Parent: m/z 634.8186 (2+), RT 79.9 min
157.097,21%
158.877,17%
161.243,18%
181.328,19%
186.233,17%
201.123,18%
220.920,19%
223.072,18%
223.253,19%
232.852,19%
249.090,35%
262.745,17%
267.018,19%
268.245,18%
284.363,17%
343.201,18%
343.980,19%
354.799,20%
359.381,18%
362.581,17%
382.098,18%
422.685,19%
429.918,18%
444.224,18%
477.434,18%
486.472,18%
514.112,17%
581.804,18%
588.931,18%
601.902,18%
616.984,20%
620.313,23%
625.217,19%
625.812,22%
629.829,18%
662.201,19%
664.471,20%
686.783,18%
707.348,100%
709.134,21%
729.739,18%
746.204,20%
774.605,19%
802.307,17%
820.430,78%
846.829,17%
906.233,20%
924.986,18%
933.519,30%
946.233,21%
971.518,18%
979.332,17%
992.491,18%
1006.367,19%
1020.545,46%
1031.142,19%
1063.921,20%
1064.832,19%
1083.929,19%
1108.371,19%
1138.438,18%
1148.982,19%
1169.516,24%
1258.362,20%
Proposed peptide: M[Oxidation]TSILSFSGPGR
Reliability: highly likely
Other candidates: none found
Modified residues: oxidation on M1
Elemental formula: C54H89N15O18S
Theoretical neutral mass: 1267.6231 Da
Mass error: -0.3 ppm
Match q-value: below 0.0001
Protein match: Importin N-terminal domain-containing protein (CHLRE_12g520550v5, A0A2K3D415)
Species: Chlamydomonas reinhardtii
Neutral mass: 1267.623 Da
Stretches of unproven order: M1-T2, F7-R12
Matched peaks: 249.090: b2, 620.313: y6, 625.812: parent-H2O(2+), 707.348: y7, 820.430: y8, 933.519: y9, 1020.545: y10

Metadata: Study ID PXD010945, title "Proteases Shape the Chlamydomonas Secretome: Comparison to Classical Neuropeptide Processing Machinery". Sample from Chlamydomonas reinhardtii. Sample details: material: soluble secretome of mating gametes; extract: SDS-PAGE gel slice, tryptic digest. The enzyme used for digestion was trypsin. The measurements were made on Orbitrap Fusion.